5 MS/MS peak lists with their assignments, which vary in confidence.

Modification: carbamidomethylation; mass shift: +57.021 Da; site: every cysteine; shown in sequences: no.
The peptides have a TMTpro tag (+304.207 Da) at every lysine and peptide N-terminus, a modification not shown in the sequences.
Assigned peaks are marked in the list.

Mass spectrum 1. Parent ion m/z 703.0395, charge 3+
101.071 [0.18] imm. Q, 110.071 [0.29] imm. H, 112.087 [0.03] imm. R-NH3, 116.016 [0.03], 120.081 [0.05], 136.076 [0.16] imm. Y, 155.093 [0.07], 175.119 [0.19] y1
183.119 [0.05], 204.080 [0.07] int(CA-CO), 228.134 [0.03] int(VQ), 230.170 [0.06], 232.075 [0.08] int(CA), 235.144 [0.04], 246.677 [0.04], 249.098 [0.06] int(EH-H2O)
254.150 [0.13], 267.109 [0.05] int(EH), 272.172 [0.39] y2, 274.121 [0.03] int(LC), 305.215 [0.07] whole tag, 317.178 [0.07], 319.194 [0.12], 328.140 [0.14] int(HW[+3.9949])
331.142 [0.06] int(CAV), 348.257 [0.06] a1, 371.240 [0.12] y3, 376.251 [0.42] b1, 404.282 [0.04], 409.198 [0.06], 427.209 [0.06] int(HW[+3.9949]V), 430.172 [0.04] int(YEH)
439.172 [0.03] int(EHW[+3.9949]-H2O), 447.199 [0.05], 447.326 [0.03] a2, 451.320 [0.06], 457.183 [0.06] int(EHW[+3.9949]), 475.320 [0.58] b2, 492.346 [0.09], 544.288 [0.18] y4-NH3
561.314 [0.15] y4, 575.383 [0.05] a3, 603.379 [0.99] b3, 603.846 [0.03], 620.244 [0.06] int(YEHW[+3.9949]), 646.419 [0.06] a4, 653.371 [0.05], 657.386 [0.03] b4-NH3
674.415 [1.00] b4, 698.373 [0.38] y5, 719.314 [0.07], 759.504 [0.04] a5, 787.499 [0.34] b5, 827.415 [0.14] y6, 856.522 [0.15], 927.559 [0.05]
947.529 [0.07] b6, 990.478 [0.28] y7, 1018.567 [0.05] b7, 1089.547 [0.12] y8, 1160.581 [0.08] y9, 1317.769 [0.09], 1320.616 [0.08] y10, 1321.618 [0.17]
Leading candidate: AVQALCAVYEHW[+3.9949]VPR [90%]
Mods: oxidation to kynurenine on W12 | Chemical formula: C89[13C]7H148N24[15N]2O25S | Monoisotopic mass: 2106.1005 Da | Precursor mass error: -1.8 ppm | Neutral mass: 2106.097 Da | Residues the ladder does not order: none

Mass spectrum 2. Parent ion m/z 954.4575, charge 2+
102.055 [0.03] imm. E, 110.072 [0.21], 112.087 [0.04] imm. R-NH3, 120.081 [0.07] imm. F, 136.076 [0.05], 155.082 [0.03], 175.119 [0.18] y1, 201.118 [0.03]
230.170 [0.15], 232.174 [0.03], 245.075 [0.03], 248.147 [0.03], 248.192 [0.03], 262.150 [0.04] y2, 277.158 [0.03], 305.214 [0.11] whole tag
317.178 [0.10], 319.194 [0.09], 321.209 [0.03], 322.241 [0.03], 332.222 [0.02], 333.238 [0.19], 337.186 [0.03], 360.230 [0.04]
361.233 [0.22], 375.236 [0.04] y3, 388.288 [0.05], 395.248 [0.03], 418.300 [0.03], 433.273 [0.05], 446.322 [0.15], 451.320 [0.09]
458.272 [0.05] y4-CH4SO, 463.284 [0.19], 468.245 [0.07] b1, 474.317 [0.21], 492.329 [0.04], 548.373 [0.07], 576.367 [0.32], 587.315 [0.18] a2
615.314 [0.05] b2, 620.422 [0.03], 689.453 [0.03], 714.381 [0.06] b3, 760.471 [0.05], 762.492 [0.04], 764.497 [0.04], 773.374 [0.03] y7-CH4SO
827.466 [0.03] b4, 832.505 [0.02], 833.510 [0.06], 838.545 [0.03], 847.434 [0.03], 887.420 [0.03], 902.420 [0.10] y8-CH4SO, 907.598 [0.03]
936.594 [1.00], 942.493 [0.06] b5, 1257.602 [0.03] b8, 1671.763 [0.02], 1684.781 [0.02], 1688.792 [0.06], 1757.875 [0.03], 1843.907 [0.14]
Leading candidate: M[+31.9898]FVLDEADEM[+15.9949]LSR [75%]
Neutral mass: 1906.900 Da

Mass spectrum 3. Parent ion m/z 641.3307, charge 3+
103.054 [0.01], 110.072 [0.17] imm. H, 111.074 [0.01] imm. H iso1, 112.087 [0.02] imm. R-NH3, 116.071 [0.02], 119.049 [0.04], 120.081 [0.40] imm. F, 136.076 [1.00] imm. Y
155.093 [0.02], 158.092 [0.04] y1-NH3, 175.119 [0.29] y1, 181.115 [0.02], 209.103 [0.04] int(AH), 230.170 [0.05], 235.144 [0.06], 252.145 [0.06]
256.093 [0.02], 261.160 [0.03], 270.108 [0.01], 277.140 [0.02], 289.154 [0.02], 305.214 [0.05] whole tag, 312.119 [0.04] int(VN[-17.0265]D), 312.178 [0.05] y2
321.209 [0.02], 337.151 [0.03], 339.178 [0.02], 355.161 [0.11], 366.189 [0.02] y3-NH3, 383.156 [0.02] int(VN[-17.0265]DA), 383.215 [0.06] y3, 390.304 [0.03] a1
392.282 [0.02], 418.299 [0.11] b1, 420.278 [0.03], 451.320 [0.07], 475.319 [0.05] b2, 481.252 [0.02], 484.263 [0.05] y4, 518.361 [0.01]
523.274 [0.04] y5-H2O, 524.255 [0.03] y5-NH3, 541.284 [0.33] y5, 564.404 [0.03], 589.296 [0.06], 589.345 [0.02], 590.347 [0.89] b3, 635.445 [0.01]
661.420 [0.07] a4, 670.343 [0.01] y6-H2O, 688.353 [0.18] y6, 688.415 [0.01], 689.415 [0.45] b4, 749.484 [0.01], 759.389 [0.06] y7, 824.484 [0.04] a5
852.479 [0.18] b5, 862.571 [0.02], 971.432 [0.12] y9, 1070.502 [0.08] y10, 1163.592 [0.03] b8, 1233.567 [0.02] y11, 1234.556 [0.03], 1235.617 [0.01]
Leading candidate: LGDVYVN[-17.0265]DAFGTAHR [70%]
Neutral mass: 1920.970 Da

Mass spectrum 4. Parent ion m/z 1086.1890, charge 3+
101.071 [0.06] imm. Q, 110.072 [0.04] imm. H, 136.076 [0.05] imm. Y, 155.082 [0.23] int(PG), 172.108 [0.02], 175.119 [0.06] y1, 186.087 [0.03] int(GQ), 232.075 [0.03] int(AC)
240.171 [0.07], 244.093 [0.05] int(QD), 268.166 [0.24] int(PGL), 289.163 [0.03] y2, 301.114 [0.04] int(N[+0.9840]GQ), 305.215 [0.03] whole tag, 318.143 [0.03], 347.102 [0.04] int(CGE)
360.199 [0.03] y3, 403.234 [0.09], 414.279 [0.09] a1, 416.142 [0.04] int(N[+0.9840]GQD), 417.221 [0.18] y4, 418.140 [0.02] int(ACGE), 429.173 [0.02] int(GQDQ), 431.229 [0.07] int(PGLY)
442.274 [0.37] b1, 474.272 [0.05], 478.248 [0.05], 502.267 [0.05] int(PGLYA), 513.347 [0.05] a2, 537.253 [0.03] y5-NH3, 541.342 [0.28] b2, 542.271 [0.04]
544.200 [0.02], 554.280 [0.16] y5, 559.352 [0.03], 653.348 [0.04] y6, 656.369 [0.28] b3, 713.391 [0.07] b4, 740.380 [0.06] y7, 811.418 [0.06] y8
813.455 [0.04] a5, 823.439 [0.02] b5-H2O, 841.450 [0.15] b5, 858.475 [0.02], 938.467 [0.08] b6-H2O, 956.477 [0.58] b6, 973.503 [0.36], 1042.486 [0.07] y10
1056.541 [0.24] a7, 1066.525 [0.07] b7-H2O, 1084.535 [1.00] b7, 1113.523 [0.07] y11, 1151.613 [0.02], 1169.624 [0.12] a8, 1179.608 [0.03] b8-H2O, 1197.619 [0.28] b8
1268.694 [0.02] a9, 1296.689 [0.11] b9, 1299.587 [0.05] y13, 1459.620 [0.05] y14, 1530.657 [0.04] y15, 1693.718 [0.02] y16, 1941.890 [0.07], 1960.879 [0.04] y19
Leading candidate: HVN[+0.9840]GQDQIVPGLYACGEAACASVHGANR [99%]
Mods: deamidation on N3 | Chemical formula: C130[13C]7H215N41[15N]2O45S2 | Monoisotopic mass: 3255.5474 Da | Precursor mass error: -0.7 ppm | Neutral mass: 3255.545 Da | Residues the ladder does not order: P10-L12, G16-E17, A19-C20

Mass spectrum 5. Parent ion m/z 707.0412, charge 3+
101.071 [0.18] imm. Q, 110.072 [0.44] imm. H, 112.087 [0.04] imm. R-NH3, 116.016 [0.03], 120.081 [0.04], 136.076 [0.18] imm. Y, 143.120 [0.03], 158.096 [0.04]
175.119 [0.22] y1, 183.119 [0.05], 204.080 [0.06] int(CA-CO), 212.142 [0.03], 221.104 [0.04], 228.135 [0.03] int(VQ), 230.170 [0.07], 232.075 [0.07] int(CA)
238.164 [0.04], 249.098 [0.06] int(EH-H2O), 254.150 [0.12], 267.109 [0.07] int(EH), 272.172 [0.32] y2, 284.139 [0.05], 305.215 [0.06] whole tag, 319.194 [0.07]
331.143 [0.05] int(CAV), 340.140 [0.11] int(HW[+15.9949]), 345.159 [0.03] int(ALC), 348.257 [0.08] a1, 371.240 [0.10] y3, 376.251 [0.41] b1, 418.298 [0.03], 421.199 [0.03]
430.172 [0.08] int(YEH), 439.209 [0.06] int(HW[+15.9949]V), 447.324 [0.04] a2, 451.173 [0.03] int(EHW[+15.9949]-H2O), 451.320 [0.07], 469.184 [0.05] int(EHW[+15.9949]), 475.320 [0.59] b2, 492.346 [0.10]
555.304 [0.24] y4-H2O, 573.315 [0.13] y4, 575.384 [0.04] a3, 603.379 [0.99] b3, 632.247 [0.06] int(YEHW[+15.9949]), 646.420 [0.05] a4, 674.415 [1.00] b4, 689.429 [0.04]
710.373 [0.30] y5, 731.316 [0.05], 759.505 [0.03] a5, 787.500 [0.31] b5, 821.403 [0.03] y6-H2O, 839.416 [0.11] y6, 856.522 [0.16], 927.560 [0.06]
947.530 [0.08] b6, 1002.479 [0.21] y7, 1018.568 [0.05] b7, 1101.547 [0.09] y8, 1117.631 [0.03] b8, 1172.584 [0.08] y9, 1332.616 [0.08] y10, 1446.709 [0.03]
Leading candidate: AVQALCAVYEHW[+15.9949]VPR [75%]
Neutral mass: 2118.102 Da

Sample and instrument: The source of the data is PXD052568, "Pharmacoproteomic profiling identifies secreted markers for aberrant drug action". The sample originates from Homo sapiens. Recorded for this sample: strain: HepaRG. Enzymatic digestion was performed using trypsin.